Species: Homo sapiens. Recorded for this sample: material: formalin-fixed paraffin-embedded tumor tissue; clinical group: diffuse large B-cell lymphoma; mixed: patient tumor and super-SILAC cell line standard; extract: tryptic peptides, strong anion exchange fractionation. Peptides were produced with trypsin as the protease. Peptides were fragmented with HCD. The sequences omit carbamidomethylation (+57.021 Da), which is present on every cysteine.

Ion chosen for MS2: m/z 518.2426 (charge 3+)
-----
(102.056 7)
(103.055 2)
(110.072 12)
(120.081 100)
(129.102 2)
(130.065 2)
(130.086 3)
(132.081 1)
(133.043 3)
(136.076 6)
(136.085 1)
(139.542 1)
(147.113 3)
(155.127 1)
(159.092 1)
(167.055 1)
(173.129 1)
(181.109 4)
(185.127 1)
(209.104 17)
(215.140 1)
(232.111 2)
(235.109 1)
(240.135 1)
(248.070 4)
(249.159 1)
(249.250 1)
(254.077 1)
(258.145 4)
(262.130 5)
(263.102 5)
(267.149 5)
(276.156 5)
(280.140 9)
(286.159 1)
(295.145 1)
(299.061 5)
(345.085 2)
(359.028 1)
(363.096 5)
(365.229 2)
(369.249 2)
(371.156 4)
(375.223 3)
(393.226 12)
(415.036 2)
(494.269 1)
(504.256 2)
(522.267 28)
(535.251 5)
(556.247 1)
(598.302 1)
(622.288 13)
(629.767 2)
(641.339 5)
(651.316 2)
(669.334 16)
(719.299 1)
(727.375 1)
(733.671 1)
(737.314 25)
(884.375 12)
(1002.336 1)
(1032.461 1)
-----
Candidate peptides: {"HAALEFFDSCVEK": "99%"}
Molecular formula: C69H101N17O22S | Monoisotopic mass: 1551.7028 Da | Intensity explained: 86% | Backbone bonds with an ion: 11 of 12 | Protein: DENN domain-containing protein 4B (DENND4B, O75064) | Position in protein: 643-655 | Taxon: Homo sapiens | Order taken from the database: H1-A2
Ions assigned:
147.113: y1+
276.156: y2+
375.223: y3+
535.251: y4+
622.288: y5+
737.314: y6+
884.375: y7+
209.104: b2+
280.140: b3+
393.226: b4+
522.267: b5+
669.334: b6+
129.102: y1-H2O+
130.086: y1-NH3+
258.145: y2-H2O+
719.299: y6-H2O+
262.130: b3-H2O+
504.256: b5-H2O+
181.109: a2+
365.229: a4+
494.269: a5+
641.339: a6+
185.127: internal AL
235.109: internal FD-CO
248.070: internal SC
263.102: internal FD
267.149: internal FF-CO
295.145: internal FF
345.085: internal DSC-H2O
363.096: internal DSC
102.056: immonium E
110.072: immonium H
120.081: immonium F
133.043: immonium C(cam)